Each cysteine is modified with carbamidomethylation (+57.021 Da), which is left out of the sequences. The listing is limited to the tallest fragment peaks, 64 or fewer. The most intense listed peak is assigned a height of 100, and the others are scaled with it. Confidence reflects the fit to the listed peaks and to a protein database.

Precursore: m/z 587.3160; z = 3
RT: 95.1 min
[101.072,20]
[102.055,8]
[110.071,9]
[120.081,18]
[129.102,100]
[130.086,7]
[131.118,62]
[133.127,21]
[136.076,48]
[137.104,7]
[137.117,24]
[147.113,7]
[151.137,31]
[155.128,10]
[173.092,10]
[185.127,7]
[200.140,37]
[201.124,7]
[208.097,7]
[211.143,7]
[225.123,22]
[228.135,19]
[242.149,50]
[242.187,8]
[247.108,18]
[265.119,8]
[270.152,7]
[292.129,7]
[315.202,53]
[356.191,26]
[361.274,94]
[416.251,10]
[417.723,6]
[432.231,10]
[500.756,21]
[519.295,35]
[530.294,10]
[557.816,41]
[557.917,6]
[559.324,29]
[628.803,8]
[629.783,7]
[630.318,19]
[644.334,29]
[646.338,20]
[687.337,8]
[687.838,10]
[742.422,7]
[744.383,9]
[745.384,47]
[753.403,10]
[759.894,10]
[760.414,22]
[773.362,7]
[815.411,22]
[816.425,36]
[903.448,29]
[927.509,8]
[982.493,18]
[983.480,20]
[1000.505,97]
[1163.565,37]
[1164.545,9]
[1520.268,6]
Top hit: LQNIKYPSATNNTPAK (99%)
Mass error: -0.2 ppm
Taxon: Homo sapiens
Precursor neutral mass: 1758.926 Da
What each peak is:
101.072  imm(Q)
129.102  y1-H2O
130.086  y1-NH3
136.076  imm(Y)
147.113  y1
173.092  int(AT)
200.140  y2-H2O
201.124  y2-NH3
225.123  b2-NH3
228.135  int(NI)
242.149  b2
242.187  int(IK)
315.202  y3
356.191  b3
416.251  y4
500.756  y10^2+
519.295  int(NIKY)
530.294  y5
644.334  y6
646.338  y12^2+
742.422  b6-H2O
745.384  y7
759.894  y14^2+
815.411  y15-NH3^2+
816.425  y8
903.448  y9
982.493  y10-H2O
983.480  y10-NH3
1000.505  y10
1163.565  y11

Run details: Derived from Homo sapiens. Sample conditions: strain: HCT116; material: cells; medium: SILAC RPMI 1640 with dialysed fetal bovine serum; method: triple SILAC, Q Exactive DDA Top12 proteome. Digested with trypsin. MS2 fragmentation method: HCD.